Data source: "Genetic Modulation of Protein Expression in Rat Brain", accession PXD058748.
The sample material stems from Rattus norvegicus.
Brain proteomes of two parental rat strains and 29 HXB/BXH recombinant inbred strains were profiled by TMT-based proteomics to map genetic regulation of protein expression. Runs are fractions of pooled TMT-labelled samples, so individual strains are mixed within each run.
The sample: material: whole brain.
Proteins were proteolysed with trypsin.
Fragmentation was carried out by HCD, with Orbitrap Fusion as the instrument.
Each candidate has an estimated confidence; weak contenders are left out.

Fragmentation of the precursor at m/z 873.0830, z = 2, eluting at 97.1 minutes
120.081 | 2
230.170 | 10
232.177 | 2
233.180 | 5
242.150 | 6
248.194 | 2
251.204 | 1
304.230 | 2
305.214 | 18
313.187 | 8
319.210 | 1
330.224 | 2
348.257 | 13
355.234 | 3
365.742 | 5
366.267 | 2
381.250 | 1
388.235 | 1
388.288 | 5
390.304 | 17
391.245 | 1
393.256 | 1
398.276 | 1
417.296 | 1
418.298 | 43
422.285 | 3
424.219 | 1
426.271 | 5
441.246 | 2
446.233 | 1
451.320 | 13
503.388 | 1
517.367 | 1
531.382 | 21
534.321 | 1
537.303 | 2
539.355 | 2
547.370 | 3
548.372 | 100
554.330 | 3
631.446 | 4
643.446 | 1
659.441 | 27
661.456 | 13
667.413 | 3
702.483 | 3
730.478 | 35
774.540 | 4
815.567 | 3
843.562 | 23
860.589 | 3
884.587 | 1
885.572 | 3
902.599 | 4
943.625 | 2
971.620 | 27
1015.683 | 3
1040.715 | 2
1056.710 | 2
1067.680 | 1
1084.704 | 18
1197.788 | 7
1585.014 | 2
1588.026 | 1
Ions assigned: 548.372 y2+ | 418.298 b1+ | 730.478 b4+ | 659.441 b3+ | 971.620 b6+ | 843.562 b5+ | 531.382 b2+ | 1084.704 b7+ | 305.214 cleaved tag | 390.304 a1+ | 661.456 y3+ | 451.320 y1+ | 313.187 internal LQA | 1197.788 b8+ | 242.150 internal LQ | 426.271 internal LQAI | 774.540 y4+ | 902.599 y5+ | 631.446 a3+ | 355.234 internal IQL | 702.483 a4+ | 815.567 a5+ | 885.572 y5-NH3+ | 1015.683 y6+ | 441.246 internal QAIQ | 943.625 a6+ | 1056.710 a7+ | 503.388 a2+ | 643.446 y3-H2O+ | 1067.680 b7-NH3+
Best hit: (+304.21)-ILQAIQLLPK(+304.21)
Conf.: confident
Modifications: a TMTpro tag on the N-terminus and a TMTpro tag on K10
Molecular formula: C70[13C]14H147N15[15N]4O19
Intensity explained: 83%
Bond coverage: 9 of 9
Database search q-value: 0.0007
Neutral mass: 1744.151 Da
Stretches of unproven order: none